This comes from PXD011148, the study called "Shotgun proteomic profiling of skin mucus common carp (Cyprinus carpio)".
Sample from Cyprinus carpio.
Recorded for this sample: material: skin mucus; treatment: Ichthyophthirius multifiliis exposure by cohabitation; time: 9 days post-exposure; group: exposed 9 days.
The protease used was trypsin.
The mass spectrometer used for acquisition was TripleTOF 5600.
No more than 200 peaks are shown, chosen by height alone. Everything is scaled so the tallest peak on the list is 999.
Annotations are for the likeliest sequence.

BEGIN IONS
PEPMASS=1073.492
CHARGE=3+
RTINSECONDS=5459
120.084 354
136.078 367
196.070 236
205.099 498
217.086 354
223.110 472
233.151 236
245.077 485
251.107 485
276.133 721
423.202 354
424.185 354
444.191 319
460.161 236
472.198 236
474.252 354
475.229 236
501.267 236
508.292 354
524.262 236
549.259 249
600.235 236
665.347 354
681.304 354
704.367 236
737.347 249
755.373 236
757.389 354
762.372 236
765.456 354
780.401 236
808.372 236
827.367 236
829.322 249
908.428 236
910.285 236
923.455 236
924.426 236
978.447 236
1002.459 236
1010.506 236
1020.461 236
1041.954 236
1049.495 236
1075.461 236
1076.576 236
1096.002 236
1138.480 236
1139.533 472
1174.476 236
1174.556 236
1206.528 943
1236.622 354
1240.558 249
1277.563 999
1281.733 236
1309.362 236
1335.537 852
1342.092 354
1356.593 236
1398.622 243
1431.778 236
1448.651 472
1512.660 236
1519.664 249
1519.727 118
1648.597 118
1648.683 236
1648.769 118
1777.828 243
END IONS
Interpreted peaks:
704.367 y6
1206.528 y10
1335.537 y11
1448.651 y12
1519.664 y13
924.426 y16++
1096.002 y19++
1139.533 y20++
1277.563 y22++
1342.092 y23++
1398.622 y24++
205.099 b2
276.133 b3
423.202 b4
1075.461 y9-NH3
Best hit: GFAFLEFESVEDAKEALENC[+57.0215]NNTEIEGR
Confidence in the match: probable, 90%
Chemical formula: C138H208N36O51S | Bond coverage: 13 of 27 | Order not fixed by the main ion series: G1-F2, F7-E8, V10-D12, A13-E15, N19-N22, T23-R28